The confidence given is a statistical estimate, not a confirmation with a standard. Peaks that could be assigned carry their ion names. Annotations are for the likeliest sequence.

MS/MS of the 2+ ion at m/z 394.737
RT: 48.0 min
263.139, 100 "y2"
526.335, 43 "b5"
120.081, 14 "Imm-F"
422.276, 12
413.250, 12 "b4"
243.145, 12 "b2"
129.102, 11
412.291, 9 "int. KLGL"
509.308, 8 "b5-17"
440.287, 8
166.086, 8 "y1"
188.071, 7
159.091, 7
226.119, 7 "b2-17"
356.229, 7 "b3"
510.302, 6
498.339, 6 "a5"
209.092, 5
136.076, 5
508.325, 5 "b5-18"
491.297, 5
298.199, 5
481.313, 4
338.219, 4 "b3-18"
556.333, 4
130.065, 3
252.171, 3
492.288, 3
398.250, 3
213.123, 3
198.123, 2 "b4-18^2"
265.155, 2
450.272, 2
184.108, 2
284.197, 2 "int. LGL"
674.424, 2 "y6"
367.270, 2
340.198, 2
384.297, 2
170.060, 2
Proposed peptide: NKLGLPF
Assignment confidence: very high
Modifications: none
Formula: C38H61N9O9
Explained intensity: 69%
Protein: Probable proline--tRNA ligase, mitochondrial (PARS2, Q7L3T8)
Residues: 235-241
Precursor neutral mass: 787.459 Da
Residues whose order the peaks leave open: none

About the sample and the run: The sample analysed here came from Homo sapiens. Sample conditions: strain: HEK 293T; extract: chymotrypsin digest. The protease used was chymotrypsin. Instrument = Q Exactive; fragmentation = HCD.